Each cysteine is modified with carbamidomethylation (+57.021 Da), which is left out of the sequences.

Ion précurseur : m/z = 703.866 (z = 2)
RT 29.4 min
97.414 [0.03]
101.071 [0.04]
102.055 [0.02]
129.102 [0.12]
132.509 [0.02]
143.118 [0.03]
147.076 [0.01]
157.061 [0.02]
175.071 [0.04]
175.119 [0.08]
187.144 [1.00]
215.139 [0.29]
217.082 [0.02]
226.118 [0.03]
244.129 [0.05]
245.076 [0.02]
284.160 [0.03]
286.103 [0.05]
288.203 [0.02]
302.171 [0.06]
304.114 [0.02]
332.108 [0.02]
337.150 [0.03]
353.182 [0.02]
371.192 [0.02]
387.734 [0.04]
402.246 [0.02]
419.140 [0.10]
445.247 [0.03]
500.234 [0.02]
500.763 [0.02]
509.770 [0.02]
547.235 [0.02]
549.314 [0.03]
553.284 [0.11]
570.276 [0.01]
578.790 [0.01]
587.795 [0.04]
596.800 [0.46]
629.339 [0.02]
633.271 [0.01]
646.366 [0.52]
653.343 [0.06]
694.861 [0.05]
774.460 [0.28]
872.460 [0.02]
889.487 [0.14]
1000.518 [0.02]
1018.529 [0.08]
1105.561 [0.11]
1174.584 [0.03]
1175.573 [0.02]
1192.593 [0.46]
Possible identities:
- TISSEDKPFNLR (very high, 99%)
PTMs: none
Theoretical neutral mass: 1405.7201 Da
Matched intensity: 92%
Backbone bonds with an ion: 11 of 11
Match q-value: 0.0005
Order taken from the database: none
Matched peaks:
97.414 [0.03] = none
101.071 [0.04] = none
102.055 [0.02] = E immonium
129.102 [0.12] = none
132.509 [0.02] = none
143.118 [0.03] = none
147.076 [0.01] = internal SS-28
157.061 [0.02] = internal SS-18
175.071 [0.04] = internal SS
175.119 [0.08] = y(1)
187.144 [1.00] = a(2)
215.139 [0.29] = b(2)
217.082 [0.02] = internal SE
226.118 [0.03] = none
244.129 [0.05] = internal DK
245.076 [0.02] = internal ED
284.160 [0.03] = b(3)-18
286.103 [0.05] = internal SSE-18
288.203 [0.02] = y(2)
302.171 [0.06] = b(3)
304.114 [0.02] = internal SSE
332.108 [0.02] = internal SED
337.150 [0.03] = none
353.182 [0.02] = none
371.192 [0.02] = b(4)-18
387.734 [0.04] = y(6)(2+)
402.246 [0.02] = y(3)
419.140 [0.10] = internal SSED
445.247 [0.03] = y(7)(2+)
500.234 [0.02] = b(5)-18
500.763 [0.02] = y(8)-18(2+)
509.770 [0.02] = y(8)(2+)
547.235 [0.02] = none
549.314 [0.03] = y(4)
553.284 [0.11] = y(9)(2+)
570.276 [0.01] = none
578.790 [0.01] = none
587.795 [0.04] = y(10)-18(2+)
596.800 [0.46] = y(10)(2+)
629.339 [0.02] = y(5)-17
633.271 [0.01] = b(6)
646.366 [0.52] = y(5)
653.343 [0.06] = y(11)(2+)
694.861 [0.05] = precursor-18(2+)
774.460 [0.28] = y(6)
872.460 [0.02] = y(7)-17
889.487 [0.14] = y(7)
1000.518 [0.02] = y(8)-18
1018.529 [0.08] = y(8)
1105.561 [0.11] = y(9)
1174.584 [0.03] = y(10)-18
1175.573 [0.02] = y(10)-17
1192.593 [0.46] = y(10)

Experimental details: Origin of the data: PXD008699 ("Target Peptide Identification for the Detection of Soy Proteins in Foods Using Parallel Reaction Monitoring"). The sample is from Glycine max. The sample: material: seed (soy ingredient); extract: Tris-HCl urea DTT PVPP buffer, tryptic digest. The peptides result from digestion with trypsin. Peptides were fragmented with HCD and the spectra were recorded on Q Exactive.